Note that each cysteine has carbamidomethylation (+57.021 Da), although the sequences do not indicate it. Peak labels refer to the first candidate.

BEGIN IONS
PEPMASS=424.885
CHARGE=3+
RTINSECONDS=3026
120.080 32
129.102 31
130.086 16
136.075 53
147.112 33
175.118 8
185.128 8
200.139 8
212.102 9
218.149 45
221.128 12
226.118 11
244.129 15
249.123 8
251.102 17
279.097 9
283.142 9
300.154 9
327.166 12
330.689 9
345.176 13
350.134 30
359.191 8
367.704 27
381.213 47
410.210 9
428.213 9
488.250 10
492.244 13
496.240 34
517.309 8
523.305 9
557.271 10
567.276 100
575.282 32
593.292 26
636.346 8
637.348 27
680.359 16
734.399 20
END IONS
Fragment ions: 147.112 -> y1 | 218.149 -> y2 | 381.213 -> y3 | 496.240 -> y4 | 567.276 -> y5 | 680.359 -> y6 | 244.129 -> b2 | 345.176 -> b3 | 492.244 -> b4 | 593.292 -> b5 | 129.102 -> y1-H2O | 130.086 -> y1-NH3 | 200.139 -> y2-H2O | 226.118 -> b2-H2O | 327.166 -> b3-H2O | 575.282 -> b5-H2O | 185.128 -> IA internal | 221.128 -> TF-CO internal | 249.123 -> TF internal | 251.102 -> DY-CO internal | 279.097 -> DY internal | 300.154 -> IAD internal | 350.134 -> ADY internal | 120.080 -> Imm-F | 136.075 -> Imm-Y
Sequences that fit: {"DKTFTIADYAK": "99%"}
Modifications: none
Calculated mass: 1271.6398 Da
Backbone bonds with an ion: 9 of 10
Protein match: S-layer protein (TIGR01564 family) (HNP90_001164, A0A7J9PGB5)
Position in protein: 415-425
Species: Methanococcus maripaludis
Neutral mass: 1271.633 Da

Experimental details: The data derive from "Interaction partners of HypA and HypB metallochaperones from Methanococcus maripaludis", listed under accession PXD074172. Species: Methanococcus maripaludis. The study identifies proteins that interact with the nickel metallochaperones HypA and HypB in the methanogen Methanococcus maripaludis. Strep-tagged HypA or HypB was overexpressed in M. maripaludis and affinity purified, and co-purifying proteins were identified by LC-MS/MS. The sample: material: Strep-Tactin affinity-purified protein complexes. Protease for the digest: trypsin. Instrument = Orbitrap Fusion Lumos.